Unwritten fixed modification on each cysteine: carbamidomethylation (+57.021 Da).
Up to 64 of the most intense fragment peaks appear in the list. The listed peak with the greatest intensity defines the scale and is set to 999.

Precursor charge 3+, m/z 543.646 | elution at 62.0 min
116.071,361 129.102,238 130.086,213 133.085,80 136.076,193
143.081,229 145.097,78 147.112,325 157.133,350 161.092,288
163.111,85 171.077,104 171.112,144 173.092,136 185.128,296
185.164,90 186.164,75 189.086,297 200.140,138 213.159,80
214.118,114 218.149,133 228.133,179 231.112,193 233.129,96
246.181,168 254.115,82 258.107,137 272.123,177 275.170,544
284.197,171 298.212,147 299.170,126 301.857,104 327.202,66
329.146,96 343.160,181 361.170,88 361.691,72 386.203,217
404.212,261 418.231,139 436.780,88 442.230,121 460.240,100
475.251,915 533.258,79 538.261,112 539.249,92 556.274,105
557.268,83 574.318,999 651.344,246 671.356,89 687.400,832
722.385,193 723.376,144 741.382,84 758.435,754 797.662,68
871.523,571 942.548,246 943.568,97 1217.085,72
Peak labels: 147.112 (y1) | 218.149 (y2) | 275.170 (y3) | 404.212 (y4) | 475.251 (y5) | 574.318 (y6) | 687.400 (y7) | 758.435 (y8) | 871.523 (y9) | 189.086 (b2) | 361.170 (b4) | 460.240 (b5) | 129.102 (y1-H2O) | 130.086 (y1-NH3) | 200.140 (y2-H2O) | 386.203 (y4-H2O) | 171.077 (b2-H2O) | 272.123 (b3-H2O) | 343.160 (b4-H2O) | 442.230 (b5-H2O) | 556.274 (b6-H2O) | 741.382 (b8-NH3) | 161.092 (a2) | 145.097 (TA-CO internal) | 157.133 (LA-CO internal) | 171.112 (AV internal) | 173.092 (TA internal) | 185.128 (LA internal) | 185.164 (LV-CO internal) | 213.159 (LV internal) | 214.118 (VN internal) | 228.133 (NL internal) | 258.107 (AEG internal) | 284.197 (ALV internal) | 298.212 (LAL internal) | 299.170 (NLA internal) | 327.202 (VNL internal) | 329.146 (AEGA internal)
Peptide: STTAVNLALALVAEGAK [99%]
Elemental formula: C71H125N19O24
Share of listed intensity explained: 74%
Backbone bonds with an ion: 12 of 16
Precursor neutral mass: 1627.916 Da
Residues whose order the peaks leave open: S1-T2, T3-A4, N6-A8

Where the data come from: Enzyme: trypsin. The mass spectrometer used was Q Exactive, with HCD as the fragmentation method.